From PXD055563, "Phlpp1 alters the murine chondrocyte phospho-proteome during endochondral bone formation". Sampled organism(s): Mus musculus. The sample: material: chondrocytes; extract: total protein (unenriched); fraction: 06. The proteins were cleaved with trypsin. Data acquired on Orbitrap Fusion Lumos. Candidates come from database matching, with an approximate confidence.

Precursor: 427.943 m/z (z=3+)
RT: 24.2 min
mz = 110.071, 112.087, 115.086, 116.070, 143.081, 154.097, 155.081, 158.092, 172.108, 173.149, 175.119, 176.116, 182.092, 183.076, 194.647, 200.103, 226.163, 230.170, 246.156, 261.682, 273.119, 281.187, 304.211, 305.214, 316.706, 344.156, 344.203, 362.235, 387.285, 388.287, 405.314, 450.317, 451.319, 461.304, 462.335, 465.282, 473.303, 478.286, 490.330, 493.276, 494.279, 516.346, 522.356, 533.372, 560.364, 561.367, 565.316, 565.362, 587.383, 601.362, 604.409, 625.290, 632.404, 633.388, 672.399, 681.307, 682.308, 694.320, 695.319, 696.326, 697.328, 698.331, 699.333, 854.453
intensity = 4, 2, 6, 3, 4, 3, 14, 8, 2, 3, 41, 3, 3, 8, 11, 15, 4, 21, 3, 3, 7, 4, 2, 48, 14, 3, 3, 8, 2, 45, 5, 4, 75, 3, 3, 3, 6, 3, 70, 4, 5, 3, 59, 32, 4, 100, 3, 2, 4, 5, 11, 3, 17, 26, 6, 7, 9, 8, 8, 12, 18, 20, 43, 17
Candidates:
  K[+304.2071]GAAQAK[+304.2071] (0.40)
Neutral mass: 1280.807 Da
Explained peaks:
115.09: int(AA-28)
143.08: int(AA)
172.11: int(AQ-28)
200.10: int(AQ)
226.16: y1^2
261.68: y2^2
281.19: b3^2
305.21: cleaved tag
316.71: b4^2
405.31: a1
451.32: y1
462.34: a2
473.30: b2-17
490.33: b2
522.36: y2
533.37: a3
561.37: b3
604.41: a4
632.40: b4
633.39: y3-17